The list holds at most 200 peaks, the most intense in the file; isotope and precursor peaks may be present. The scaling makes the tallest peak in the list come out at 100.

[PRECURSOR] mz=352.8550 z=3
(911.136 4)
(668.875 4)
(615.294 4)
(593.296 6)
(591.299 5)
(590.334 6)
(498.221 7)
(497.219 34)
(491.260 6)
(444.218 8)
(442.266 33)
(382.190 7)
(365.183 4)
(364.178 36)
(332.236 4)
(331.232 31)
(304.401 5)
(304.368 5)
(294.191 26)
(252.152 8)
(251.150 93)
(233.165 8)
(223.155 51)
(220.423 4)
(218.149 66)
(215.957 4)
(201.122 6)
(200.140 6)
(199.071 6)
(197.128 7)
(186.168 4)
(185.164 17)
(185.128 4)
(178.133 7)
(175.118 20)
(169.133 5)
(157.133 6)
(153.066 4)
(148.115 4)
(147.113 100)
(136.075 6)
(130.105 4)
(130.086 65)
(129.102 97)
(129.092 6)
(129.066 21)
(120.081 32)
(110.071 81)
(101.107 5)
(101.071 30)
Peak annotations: imm. Q (101.07), imm. K (101.11), imm. H (110.07), y1-H2O (129.10), y1-NH3 (130.09), y1-H2O isotope (130.11), y1 (147.11), y1 isotope (148.12), internal LA-CO (157.13), internal LA (185.13), y2-H2O (200.14), y2-NH3 (201.12), y2 (218.15), a2 (223.16), b2 (251.15), b2 isotope (252.15), y3 (331.23), y3 isotope (332.24), b3-H2O (364.18), b3-H2O isotope (365.18), b3 (382.19), y4-NH3 (442.27), b4 (497.22), b4 isotope (498.22)
Candidate sequences:
#1 HLMDTQLAK - 0.99
Modified residues: none
Formula: C45H77N13O14S
Calculated monoisotopic mass: 1055.5434 Da
Precursor error: -0.2 ppm
Intensity explained: 77%
Bonds covered: 6 of 8
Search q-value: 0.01
Neutral mass: 1055.543 Da
Order not fixed by the main ion series: H1-L2, T5-Q6

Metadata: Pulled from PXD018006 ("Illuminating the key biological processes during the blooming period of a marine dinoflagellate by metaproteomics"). Sample organism: Prorocentrum donghaiense. Metaproteomic comparison of field-collected cells of the bloom-forming marine dinoflagellate Prorocentrum donghaiense at non-bloom, mid-bloom and late-bloom stages, asking how high biomass growth is sustained under low CO2 and inorganic nutrients. The deposited runs appear to be high-pH fractions of peptide samples. Recorded for this sample: material: cells (field phytoplankton); setting: coastal sea, dinoflagellate bloom area; extract: tryptic peptides, high-pH reversed-phase fraction. Proteolytic enzyme: trypsin. MS instrument: Q Exactive HF | fragmentation: HCD.